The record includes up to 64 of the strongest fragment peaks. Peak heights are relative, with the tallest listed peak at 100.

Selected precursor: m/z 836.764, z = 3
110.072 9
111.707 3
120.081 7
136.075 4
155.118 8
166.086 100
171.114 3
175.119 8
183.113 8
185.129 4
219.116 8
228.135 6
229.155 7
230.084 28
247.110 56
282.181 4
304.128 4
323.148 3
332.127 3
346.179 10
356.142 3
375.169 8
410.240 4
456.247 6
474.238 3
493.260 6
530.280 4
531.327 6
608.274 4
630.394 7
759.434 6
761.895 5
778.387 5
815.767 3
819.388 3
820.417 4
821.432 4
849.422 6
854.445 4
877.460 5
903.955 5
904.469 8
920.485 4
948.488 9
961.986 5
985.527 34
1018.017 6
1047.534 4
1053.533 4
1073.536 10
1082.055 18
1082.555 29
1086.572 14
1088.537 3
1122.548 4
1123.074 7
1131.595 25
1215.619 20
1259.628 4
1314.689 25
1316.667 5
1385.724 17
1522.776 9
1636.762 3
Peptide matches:
1. VM[Oxidation]VGAIDVANHAVETPEEVAATLR | 99%
Modifications: oxidation on M2
Molecular formula: C107H178N30O37S
Calculated monoisotopic mass: 2507.2690 Da
Backbone bonds with an ion: 15 of 23
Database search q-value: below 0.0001
Precursor neutral mass: 2507.270 Da
Matched peaks:
  110.072 imm. H
  171.114 int(VA)
  175.119 y1
  183.113 b2-CH4SO
  185.129 int(AI)
  219.116 a2
  228.135 int(VGA)
  247.110 b2
  282.181 b3-CH4SO
  323.148 int(ANH)
  346.179 b3
  356.142 int(PEE)
  375.169 int(M[Oxidation]VGA)
  410.240 b5-CH4SO
  474.238 b5
  493.260 y9 2+
  531.327 y5
  630.394 y6
  759.434 y7
  761.895 y14 2+
  854.445 y16 2+
  985.527 y9
  1018.017 y19 2+
  1053.533 y20 2+
  1073.536 y21-NH3 2+
  1082.055 y21 2+
  1082.555 y21 2+ 13C
  1086.572 y10
  1123.074 y22-NH3 2+
  1131.595 y22 2+
  1215.619 y11
  1314.689 y12
  1385.724 y13
  1522.776 y14

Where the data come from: Proteins were proteolysed with trypsin. Instrument and fragmentation method: Q Exactive, HCD.